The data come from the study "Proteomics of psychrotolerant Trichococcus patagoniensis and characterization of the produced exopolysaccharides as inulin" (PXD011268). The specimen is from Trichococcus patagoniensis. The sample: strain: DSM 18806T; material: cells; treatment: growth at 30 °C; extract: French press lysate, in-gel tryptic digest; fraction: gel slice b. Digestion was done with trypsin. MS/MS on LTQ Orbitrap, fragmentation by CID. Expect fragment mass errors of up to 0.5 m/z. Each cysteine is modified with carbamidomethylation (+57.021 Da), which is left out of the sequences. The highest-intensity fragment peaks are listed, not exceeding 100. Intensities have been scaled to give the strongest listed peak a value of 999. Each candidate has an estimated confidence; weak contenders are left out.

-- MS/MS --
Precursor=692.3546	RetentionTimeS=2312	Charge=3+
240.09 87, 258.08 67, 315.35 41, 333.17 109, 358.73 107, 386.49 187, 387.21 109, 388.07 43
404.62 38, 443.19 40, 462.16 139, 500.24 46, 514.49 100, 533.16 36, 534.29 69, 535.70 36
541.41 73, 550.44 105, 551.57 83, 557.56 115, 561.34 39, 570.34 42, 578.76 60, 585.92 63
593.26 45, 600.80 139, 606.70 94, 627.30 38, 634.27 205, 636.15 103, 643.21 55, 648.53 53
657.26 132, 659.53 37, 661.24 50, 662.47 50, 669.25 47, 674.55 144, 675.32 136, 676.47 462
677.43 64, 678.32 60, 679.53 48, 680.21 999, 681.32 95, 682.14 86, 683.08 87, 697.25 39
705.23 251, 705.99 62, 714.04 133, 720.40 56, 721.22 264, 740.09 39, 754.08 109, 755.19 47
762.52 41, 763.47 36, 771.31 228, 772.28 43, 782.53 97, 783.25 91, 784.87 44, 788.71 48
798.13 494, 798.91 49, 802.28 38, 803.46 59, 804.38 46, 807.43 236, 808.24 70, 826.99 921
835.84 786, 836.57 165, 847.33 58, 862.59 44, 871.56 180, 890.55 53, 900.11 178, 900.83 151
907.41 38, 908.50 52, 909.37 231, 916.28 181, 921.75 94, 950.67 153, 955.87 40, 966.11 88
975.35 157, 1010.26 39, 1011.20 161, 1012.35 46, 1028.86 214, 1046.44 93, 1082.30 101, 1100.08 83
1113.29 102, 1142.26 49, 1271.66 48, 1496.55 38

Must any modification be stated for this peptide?
No, nothing to report.

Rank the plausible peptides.
EQFPEATLIAGNVATAEGTR (0.99)

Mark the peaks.
333.17 y3, 462.16 y4, 533.16 y5, 634.27 y6, 705.23 y7, 975.35 y10, 1046.44 y11, 835.84 y17^2+, 909.37 y18^2+, 916.28 b8, 1271.66 b12, 636.15 b12^2+, 721.22 b14^2+, 807.43 b16^2+, 826.99 y17-H2O^2+, 798.13 b16-H2O^2+